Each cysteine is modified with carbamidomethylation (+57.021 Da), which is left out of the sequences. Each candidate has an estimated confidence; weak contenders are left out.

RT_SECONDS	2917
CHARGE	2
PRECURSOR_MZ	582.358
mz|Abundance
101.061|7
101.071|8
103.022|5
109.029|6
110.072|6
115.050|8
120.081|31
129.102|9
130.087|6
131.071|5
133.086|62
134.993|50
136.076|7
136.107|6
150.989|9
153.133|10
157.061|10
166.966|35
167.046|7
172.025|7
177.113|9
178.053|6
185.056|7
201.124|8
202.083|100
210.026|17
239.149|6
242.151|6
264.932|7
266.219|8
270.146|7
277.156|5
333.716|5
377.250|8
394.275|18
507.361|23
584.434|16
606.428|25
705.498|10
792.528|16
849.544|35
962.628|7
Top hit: SNLGSVVLQLK(+6)
Match confidence: 0.99
Not ruled out: none found
Formula: C45[13C]6H92N14O16 | Monoisotopic mass: 1162.7017 Da | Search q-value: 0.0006 | From protein: ATP-dependent RNA helicase DHX15 (Dhx15, O35286) | Protein positions: 505-515
Peak labels:
m/z 101.071: immonium Q
m/z 136.107: y1-NH3
m/z 153.133: y1
m/z 185.056: b2-NH3
m/z 202.083: b2
m/z 242.151: int LQ
m/z 266.219: y2
m/z 377.250: y3-NH3
m/z 394.275: y3
m/z 507.361: y4
m/z 606.428: y5
m/z 705.498: y6
m/z 792.528: y7
m/z 849.544: y8
m/z 962.628: y9

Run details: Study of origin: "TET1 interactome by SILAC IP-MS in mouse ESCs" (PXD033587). Material from Mus musculus was analysed. Peptides were generated by digestion with trypsin. Tandem mass spectra were obtained on LTQ Orbitrap Velos by means of HCD fragmentation.